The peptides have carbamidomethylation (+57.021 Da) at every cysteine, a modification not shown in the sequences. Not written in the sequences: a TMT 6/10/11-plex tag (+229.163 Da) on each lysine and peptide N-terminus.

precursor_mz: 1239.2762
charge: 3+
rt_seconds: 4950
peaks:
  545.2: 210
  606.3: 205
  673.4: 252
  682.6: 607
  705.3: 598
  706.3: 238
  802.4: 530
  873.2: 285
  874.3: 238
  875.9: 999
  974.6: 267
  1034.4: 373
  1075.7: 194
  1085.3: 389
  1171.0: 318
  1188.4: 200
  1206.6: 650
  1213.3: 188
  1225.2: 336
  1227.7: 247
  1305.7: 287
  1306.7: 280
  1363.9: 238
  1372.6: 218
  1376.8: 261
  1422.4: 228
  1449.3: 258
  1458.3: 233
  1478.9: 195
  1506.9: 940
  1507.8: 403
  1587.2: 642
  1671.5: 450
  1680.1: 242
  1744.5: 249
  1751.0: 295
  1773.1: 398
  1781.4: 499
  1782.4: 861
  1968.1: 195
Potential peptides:
#1 EGEGAEATTTEATATSTEGAEEGKEDVTEK, 90%
Modified residues: only the fixed ones
Chemical formula: C144[13C]12H254N35[15N]3O65
Precursor error: +0.4 ppm
Cleavages seen: 11 of 29
Protein's organism: Paratrimastix pyriformis
Assigned peaks: {"682.6": "y8²⁺", "705.3": "y4", "802.4": "b6", "1034.4": "y15²⁺", "1171.0": "y18²⁺", "1305.7": "b11", "873.2": "b7", "974.6": "b8", "1376.8": "b12", "673.4": "b5", "1363.9": "y8", "706.3": "y4 13C", "1422.4": "y23²⁺", "545.2": "b3", "606.3": "y3", "1075.7": "b9 or y16-H2O²⁺"}

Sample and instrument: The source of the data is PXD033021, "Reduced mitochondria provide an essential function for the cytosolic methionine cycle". Sample source (organism): Paratrimastix pyriformis. Experimental condition: material: cells; tmt channels: differential centrifugation subcellular fractions (LOPIT). Cleaved with trypsin. Setup: Orbitrap Fusion, CID. Fragments were measured at unit resolution, so match them within 0.5 m/z.